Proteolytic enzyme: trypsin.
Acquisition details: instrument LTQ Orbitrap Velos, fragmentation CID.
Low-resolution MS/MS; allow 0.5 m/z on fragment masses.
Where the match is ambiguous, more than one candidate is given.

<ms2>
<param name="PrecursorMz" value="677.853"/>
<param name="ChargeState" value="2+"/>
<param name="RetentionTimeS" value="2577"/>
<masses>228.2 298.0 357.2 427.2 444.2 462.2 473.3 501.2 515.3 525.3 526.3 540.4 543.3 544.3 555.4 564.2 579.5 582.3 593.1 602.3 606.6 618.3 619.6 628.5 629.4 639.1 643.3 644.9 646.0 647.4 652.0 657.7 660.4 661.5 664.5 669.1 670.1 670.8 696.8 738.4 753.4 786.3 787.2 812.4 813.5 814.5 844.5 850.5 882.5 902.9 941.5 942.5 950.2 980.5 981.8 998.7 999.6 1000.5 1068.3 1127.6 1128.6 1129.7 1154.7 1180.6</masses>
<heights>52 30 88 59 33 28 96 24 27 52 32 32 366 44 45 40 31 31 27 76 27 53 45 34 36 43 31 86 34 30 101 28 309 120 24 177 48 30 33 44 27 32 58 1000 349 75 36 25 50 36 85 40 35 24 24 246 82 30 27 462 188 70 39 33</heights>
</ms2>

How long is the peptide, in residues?
12 residues long.

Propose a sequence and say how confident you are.
VQEGEPLENALR
Confidence in the match: 99%

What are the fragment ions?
[(473.3, "y(4)"), (602.3, "y(5)"), (812.4, "y(7)"), (941.5, "y(8)"), (998.7, "y(9)"), (1127.6, "y(10)"), (628.5, "y(11)(2+)"), (228.2, "b(2)"), (357.2, "b(3)"), (543.3, "b(5)"), (753.4, "b(7)"), (882.5, "b(8)"), (1180.6, "b(11)"), (980.5, "y(9)-18"), (525.3, "b(5)-18"), (515.3, "a(5)"), (669.1, "p-18(2+)"), (544.3, "b(5) 13C"), (813.5, "y(7) 13C"), (942.5, "y(8) 13C"), (999.6, "y(9) 13C"), (1128.6, "y(10) 13C")]

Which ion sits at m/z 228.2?
The annotation at m/z 228.2 is b(2), which stands for the first 2 residues (VQ), charge 1+.

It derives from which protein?
Small ribosomal subunit protein bS21 (rpsU, A0A7W7ZC72, Granulicella aggregans), residues 6 to 17.

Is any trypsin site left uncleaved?
There are none.